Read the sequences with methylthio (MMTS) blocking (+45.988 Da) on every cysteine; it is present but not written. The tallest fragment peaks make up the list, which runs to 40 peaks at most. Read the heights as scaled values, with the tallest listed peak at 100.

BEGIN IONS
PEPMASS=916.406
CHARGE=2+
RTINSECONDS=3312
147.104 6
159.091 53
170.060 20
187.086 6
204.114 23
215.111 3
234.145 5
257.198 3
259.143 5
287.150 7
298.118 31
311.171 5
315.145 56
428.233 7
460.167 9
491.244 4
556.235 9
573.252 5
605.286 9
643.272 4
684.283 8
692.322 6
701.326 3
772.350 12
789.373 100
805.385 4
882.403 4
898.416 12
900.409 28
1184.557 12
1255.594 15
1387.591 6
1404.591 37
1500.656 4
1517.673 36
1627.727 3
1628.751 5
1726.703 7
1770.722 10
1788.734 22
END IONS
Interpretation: WQICAD[-18.0106]AVQPSNQESK
Match confidence: good, 85%
Other candidates: none found
PTMs: dehydration on D6
Chemical formula: C77H118N22O26S2
Share of listed intensity explained: 73%
Bond coverage: 9 of 15
Measured neutral mass: 1830.797 Da
Residues the ladder does not order: W1-Q2, D6-Q9, Q13-E14, S15-K16
Ions assigned: y2 = 234.15; y4 = 491.24; y5 = 605.29; y6 = 692.32; y7 = 789.37; y11 = 1184.56; y12 = 1255.59; y13 = 1404.59; y14 = 1517.67; b2 = 315.15; b3 = 428.23; y7-NH3 = 772.35; y8-NH3 = 900.41; y14-NH3 = 1500.66; y15-H2O = 1627.73; b2-NH3 = 298.12; a2 = 287.15; PSNQE internal = 556.24; PSNQES internal = 643.27; imm W = 159.09

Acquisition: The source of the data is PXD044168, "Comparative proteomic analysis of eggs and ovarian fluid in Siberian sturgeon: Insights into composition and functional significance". The sample comes from Acipenser baerii. The digest was prepared with trypsin. MS instrument: Orbitrap Exploris 480.